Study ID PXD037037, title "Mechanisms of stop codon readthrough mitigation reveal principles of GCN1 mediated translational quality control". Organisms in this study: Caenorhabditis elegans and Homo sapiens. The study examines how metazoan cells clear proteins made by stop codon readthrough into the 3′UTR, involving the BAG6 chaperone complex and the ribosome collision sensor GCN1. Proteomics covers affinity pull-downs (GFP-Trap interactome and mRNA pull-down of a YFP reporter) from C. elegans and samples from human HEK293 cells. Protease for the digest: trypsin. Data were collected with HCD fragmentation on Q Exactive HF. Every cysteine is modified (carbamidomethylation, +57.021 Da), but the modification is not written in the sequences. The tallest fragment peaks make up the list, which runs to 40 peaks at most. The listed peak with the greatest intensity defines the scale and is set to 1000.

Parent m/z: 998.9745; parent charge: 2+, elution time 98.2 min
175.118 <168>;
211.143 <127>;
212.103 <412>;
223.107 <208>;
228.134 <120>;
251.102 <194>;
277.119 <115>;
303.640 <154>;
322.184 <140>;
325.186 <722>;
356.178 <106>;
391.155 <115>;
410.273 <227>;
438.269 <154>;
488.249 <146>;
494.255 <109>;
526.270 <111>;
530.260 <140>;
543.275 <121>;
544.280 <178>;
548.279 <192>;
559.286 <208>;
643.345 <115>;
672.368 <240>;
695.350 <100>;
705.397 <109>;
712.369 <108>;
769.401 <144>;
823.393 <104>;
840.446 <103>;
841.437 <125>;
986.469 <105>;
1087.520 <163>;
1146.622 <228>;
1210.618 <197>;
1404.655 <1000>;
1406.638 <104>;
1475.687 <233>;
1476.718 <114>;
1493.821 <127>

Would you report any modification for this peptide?
No, none to report.

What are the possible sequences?
  SYTGLAPGYTYQFPEFR | secure, 99%

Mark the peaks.
y1 = 175.118 | a2 = 223.107 | b2 = 251.102 | y2 = 322.184 | b4-H2O = 391.155 | y4 = 548.279 | y5 = 695.350 | y14²⁺ = 823.393 | y7 = 986.469 | y8 = 1087.520 | y11 = 1404.655 | y12 = 1475.687